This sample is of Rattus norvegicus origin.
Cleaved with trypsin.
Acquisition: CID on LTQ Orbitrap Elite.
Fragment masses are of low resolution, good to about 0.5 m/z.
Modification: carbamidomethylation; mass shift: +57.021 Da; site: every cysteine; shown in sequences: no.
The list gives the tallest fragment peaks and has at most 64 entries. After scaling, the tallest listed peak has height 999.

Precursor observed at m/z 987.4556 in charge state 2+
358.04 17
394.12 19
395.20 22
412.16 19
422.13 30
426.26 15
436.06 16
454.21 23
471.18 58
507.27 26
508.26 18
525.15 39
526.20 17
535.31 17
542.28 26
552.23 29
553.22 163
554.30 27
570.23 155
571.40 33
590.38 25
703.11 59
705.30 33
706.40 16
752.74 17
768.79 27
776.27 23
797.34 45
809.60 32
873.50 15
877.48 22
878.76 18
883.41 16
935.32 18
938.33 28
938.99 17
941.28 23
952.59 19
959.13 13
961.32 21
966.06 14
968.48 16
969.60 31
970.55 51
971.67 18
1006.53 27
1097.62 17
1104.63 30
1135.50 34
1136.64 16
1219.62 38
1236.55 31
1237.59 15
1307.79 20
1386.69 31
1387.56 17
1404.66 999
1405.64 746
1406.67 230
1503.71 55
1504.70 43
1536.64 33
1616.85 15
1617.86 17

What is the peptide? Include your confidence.
NAGDLVPATEETADAESGAR, 99%

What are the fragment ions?
* 454.21 = b5-NH3
* 471.18 = b5
* 542.28 = a6
* 552.23 = b6-H2O
* 553.22 = b6-NH3
* 554.30 = b6-NH3 isotope
* 570.23 = b6
* 571.40 = b6 isotope
* 590.38 = y6
* 705.30 = y7
* 706.40 = y7 isotope
* 776.27 = y8
* 877.48 = y9
* 968.48 = b10
* 1006.53 = y10
* 1135.50 = y11
* 1136.64 = y11 isotope
* 1219.62 = y12-NH3
* 1236.55 = y12
* 1237.59 = y12 isotope
* 1386.69 = y14-H2O
* 1404.66 = y14
* 1405.64 = y14 isotope
* 1503.71 = y15
* 1504.70 = y15 isotope

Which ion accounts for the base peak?
You are looking at y14 at m/z 1404.66, which corresponds to the last 14 residues (PATEETADAESGAR), charge 1+.

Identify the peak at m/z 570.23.
m/z 570.23 is identified as b6, representing the first 6 residues (NAGDLV), charge 1+.